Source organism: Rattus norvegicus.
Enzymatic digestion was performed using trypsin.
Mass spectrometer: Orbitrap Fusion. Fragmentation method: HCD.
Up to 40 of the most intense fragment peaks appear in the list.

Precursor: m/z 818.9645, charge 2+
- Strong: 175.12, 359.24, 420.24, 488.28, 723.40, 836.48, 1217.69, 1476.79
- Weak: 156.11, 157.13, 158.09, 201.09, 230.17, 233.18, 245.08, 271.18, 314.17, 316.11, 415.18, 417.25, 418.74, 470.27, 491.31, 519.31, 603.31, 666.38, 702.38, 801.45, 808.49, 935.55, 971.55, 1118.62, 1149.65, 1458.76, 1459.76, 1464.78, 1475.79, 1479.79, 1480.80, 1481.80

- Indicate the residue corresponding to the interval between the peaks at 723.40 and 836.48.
  Delta = 113.08; match: leucine or isoleucine (L/I) (residue mass 113.08).

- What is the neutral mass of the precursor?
  1635.914 Da, i.e. (m/z − 1.00728) × 2.

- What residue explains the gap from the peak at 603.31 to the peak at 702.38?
  The residue matching the gap of 99.07 is valine (V), residue mass 99.07.

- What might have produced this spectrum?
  {"[+304.2071]-DVFGIVVDEAIR": 0.99}

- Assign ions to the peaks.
  - y1-NH3, 158.09
- y1, 175.12
- int(EA), 201.09
- int(DE), 245.08
- y2-NH3, 271.18
- int(VVD), 314.17
- int(DEA), 316.11
- y3, 359.24
- int(VDEA), 415.18
- int(VFGI), 417.25
- b1, 420.24
- y4-H2O, 470.27
- y4, 488.28
- a2, 491.31
- b2, 519.31
- y5, 603.31
- b3, 666.38
- y6, 702.38
- b4, 723.40
- y7, 801.45
- a5, 808.49
- b5, 836.48
- b6, 935.55
- y9, 971.55
- y10, 1118.62
- b8, 1149.65
- y11, 1217.69

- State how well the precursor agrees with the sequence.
  Theory gives m/z 818.9651; the error is then -0.7 ppm.

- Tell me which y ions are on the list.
  y1, y3, y4, y5, y6, y7, y9, y10 and y11.

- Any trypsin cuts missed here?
  The peptide contains none.